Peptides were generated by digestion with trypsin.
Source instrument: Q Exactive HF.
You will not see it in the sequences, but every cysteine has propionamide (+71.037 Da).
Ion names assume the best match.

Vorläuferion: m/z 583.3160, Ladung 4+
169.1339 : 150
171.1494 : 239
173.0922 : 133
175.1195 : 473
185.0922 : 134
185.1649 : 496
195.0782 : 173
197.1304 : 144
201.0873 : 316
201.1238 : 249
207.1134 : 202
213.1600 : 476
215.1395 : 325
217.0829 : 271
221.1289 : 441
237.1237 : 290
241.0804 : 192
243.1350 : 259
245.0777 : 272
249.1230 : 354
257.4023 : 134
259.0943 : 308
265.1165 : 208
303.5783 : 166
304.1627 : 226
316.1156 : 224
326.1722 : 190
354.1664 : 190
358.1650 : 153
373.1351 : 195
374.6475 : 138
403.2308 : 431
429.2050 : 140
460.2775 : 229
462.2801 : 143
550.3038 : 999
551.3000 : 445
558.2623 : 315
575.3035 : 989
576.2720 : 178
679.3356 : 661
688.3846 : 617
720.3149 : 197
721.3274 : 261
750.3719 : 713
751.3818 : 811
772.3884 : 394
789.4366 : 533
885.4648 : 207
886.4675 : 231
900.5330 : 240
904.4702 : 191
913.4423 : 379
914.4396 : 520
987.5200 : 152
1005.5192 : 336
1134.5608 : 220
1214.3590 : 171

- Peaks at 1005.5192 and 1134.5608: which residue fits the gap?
  Peak-to-peak difference 129.0416; matches glutamate (E), residue mass 129.0426.

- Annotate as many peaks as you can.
  241.0804 b2-18
259.0943 b2
316.1156 int DEA
354.1664 b3-18
460.2775 y4
558.2623 b5-18
575.3035 y5
576.2720 b5
688.3846 y6
772.3884 b7
789.4366 y7
885.4648 b8
886.4675 y8-18
904.4702 y8
1005.5192 y9
1134.5608 y10

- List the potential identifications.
  EEIFGPVLVVLETDTLDEAIK - near certain

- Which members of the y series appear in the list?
  y4, y5, y6, y7, y8, y9 and y10.

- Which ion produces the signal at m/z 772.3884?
  Peak m/z 772.3884 -> b7: the first 7 residues (EEIFGPV), charge 1+.

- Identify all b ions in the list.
  b2, b5, b7 and b8.

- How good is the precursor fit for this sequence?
  With a calculated m/z of 583.3149, the error comes to +1.9 ppm.